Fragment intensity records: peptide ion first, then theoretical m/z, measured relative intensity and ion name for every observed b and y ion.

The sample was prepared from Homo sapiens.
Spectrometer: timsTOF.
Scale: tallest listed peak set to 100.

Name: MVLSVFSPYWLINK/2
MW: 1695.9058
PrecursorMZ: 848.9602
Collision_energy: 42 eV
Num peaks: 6
344.200 35 b3
487.324 68 y4
673.403 70 y5
933.519 30 y7
1020.551 85 y8
1167.620 100 y9

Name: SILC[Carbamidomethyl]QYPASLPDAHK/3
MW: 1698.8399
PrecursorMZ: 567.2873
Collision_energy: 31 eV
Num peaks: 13
201.123 53 b2
314.207 53 b3
355.209 52 y3
470.236 42 y4
567.289 100 y5
680.373 48 y6
765.360 40 b6
767.405 9 y7
777.375 56 b14²⁺
838.442 72 y8
933.450 54 b8
935.495 8 y9
1020.482 33 b9

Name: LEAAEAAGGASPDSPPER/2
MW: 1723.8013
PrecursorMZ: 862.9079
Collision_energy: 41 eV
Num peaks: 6
498.267 100 y4
585.299 83 y5
797.379 64 y7
884.411 21 y8
1069.491 65 y11
1340.608 17 y14

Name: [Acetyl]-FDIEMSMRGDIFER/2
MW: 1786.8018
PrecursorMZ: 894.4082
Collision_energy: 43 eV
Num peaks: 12
304.162 45 y2
305.113 27 b2
418.197 67 b3
451.230 77 y3
547.240 60 b4
564.314 100 y4
678.280 43 b5
679.341 62 y5
1109.475 33 b9
1110.536 30 y9
1241.577 64 y10
1337.586 13 b11

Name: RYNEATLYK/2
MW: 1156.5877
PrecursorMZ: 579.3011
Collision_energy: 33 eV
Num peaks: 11
310.176 33 y2
320.172 27 b2
423.260 67 y3
434.215 57 b3
563.257 44 b4
634.294 12 b5
724.388 4 y6
735.342 22 b6
848.426 100 b7
1001.494 18 y8
1011.489 20 b8

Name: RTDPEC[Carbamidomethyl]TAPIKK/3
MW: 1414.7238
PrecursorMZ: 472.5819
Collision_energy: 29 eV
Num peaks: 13
258.156 8 b2
275.208 52 y2
373.183 59 b3
470.236 100 b4
485.345 39 y4
556.382 15 y5
599.278 78 b5
657.429 71 y6
759.309 48 b6
817.460 58 y7
860.357 27 b7
931.394 38 b8
946.503 21 y8

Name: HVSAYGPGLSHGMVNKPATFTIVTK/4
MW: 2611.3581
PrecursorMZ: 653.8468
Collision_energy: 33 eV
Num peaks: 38
237.135 40 b2
308.148 62 b6²⁺
324.167 38 b3
347.229 47 y3
385.185 59 b8²⁺
395.204 28 b4
441.727 84 b9²⁺
460.313 41 y4
489.287 33 y9²⁺
553.773 59 b11²⁺
558.267 20 b5
582.283 100 b12²⁺
610.356 24 y11²⁺
615.289 32 b6
647.804 34 b13²⁺
659.890 36 y12²⁺
697.338 50 b14²⁺
708.429 20 y6
712.341 51 b7
725.410 47 y13²⁺
753.921 69 y14²⁺
754.359 45 b15²⁺
769.363 33 b8
809.477 34 y7
818.407 25 b16²⁺
822.451 70 y15²⁺
865.967 44 y16²⁺
866.933 10 b17²⁺
880.514 69 y8
882.447 37 b9
969.479 44 b10
977.567 42 y9
999.546 47 y19²⁺
1028.056 43 y20²⁺
1077.033 33 b21²⁺
1105.662 18 y10
1109.588 29 y21²⁺
1318.773 5 y12

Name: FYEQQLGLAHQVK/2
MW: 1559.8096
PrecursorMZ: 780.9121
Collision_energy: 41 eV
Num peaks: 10
374.240 45 y3
440.182 29 b3
511.299 24 y4
582.336 34 y5
695.420 48 y6
752.441 100 y7
865.525 67 y8
993.584 17 y9
1121.643 28 y10
1250.685 5 y11

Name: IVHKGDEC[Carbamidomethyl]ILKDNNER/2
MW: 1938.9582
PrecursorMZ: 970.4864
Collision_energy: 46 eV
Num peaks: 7
350.219 90 b3
478.314 92 b4
535.335 100 b5
647.274 22 y5
650.362 57 b6
775.369 28 y6
1462.659 10 y12

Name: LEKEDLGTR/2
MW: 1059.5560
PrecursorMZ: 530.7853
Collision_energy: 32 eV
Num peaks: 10
333.188 17 y3
371.229 18 b3
446.272 47 y4
500.271 27 b4
561.299 40 y5
615.298 15 b5
690.342 100 y6
728.383 3 b6
818.437 18 y7
947.479 19 y8

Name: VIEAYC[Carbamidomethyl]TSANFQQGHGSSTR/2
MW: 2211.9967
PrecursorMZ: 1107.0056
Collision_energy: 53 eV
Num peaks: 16
342.202 35 b3
363.199 9 y3
413.239 48 b4
450.231 76 y4
507.252 65 y5
576.303 52 b5
644.311 47 y6
701.333 48 y7
736.333 43 b6
829.391 100 y8
957.450 36 y9
1109.493 39 b10
1218.561 50 y11
1256.562 36 b11
1289.598 39 y12
1477.678 23 y14

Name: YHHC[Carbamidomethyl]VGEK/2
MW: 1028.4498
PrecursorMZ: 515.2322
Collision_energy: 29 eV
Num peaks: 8
301.130 30 b2
432.245 24 y4
438.188 24 b3
592.276 26 y5
697.287 16 b5
729.335 100 y6
866.394 21 y7
883.352 7 b7

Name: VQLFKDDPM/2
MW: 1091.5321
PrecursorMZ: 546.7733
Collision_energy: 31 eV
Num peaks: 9
228.134 43 b2
341.218 59 b3
362.138 100 y3
605.260 67 y5
731.409 44 b6
752.328 60 y6
846.436 35 b7
865.412 75 y7
993.471 48 y8

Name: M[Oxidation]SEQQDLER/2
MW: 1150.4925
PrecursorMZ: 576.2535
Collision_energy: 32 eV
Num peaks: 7
417.246 45 y3
492.176 38 b4
532.273 100 y4
660.331 45 y5
788.390 40 y6
917.432 55 y7
1004.464 63 y8